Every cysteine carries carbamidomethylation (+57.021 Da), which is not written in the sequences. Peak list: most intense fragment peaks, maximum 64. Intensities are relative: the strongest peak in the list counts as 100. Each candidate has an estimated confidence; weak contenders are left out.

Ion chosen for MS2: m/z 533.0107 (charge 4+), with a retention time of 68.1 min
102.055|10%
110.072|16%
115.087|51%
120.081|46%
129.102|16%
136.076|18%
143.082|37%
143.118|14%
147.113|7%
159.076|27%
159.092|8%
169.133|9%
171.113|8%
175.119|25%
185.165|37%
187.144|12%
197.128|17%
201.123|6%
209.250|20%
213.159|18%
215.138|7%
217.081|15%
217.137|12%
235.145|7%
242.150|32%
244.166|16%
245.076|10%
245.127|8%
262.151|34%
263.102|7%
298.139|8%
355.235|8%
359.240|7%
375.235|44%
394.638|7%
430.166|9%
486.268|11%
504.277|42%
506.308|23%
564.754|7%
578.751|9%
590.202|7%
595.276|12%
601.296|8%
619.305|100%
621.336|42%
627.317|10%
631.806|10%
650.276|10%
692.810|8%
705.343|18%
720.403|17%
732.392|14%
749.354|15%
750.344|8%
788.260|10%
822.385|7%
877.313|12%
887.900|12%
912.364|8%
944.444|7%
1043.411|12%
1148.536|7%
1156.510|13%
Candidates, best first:
  AAVLMDDHKESEAIDELSR (99%)
Mass error: +1.4 ppm
Backbone bonds with an ion: 12 of 18
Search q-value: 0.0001
Stretches of unproven order: D7-K9, E10-A13
Identified fragments: y1 at 175.12, y2 at 262.15, y3 at 375.24, y4 at 504.28, y5 at 619.31, y6 at 732.39, y10 at 1148.54, y14(2+) at 822.39, y15(2+) at 887.90, y16(2+) at 944.44, b2 at 143.08, b3 at 242.15, b4 at 355.24, b6 at 601.30, y2-17 at 245.13, y4-18 at 486.27, a2 at 115.09, internal-AV-28 at 143.12, internal-AV at 171.11, internal-VL-28 at 185.17, internal-LS at 201.12, internal-VL at 213.16, internal-ES at 217.08, internal-DE at 245.08, immonium E at 102.06, immonium H at 110.07
Looks chimeric with: HEYCESAVDFIAR [z=3] - y3 at 359.24, y4 at 506.31, b4 at 590.20, y5 at 621.34, y6 at 720.40, b7 at 877.31

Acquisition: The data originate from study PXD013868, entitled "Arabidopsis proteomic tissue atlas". Taxon: Arabidopsis thaliana. Experimental condition: strain: Columbia-0; genotype: wild type. The protein sample was treated with trypsin for digestion. The spectra come from Q Exactive HF, and fragmentation was by HCD.